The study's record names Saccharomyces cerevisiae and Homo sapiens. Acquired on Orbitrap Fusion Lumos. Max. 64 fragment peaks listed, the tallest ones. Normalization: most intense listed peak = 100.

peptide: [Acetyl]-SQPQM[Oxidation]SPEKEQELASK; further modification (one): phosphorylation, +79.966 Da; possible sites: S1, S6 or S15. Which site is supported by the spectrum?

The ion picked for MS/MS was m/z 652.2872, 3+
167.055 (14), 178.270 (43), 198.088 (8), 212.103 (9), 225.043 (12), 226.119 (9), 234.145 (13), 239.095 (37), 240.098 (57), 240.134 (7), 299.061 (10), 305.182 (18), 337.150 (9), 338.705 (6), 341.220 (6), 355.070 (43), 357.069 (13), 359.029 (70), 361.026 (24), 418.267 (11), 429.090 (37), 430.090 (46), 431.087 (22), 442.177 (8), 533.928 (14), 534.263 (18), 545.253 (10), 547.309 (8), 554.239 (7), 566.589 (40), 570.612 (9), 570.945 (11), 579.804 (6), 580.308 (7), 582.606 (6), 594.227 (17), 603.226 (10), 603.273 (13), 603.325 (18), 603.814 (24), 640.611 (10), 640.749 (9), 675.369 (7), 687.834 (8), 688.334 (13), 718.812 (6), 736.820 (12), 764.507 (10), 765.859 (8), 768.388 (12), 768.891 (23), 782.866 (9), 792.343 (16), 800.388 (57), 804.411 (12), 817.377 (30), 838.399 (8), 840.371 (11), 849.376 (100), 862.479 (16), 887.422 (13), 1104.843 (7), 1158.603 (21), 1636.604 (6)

S6 accounts for y12++ at 736.820 and y14++ at 849.376, which S1 cannot do. The assignment to S6 agrees with y2 at 234.145, y3 at 305.182 and y10 at 1158.603, while the assignment to S15 does not. The modification is on S6: [Acetyl]-SQPQM[Oxidation]S[Phospho]PEKEQELASK.

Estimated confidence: 99%
Assigned peaks:
234.145,y2
240.098,b2-H2O
305.182,y3
337.150,b3-H2O
418.267,y4
547.309,y5
566.589,y14+++
579.804,y10++
580.308,y10++ iso1
640.749,b10++
675.369,y6
687.834,y12-H3PO4++
688.334,y12-H3PO4++ iso1
736.820,y12++
792.343,y13-NH3++
800.388,y14-H3PO4++
804.411,y7
817.377,y14-CH4SO++
840.371,y14-H2O++
849.376,y14++
1158.603,y10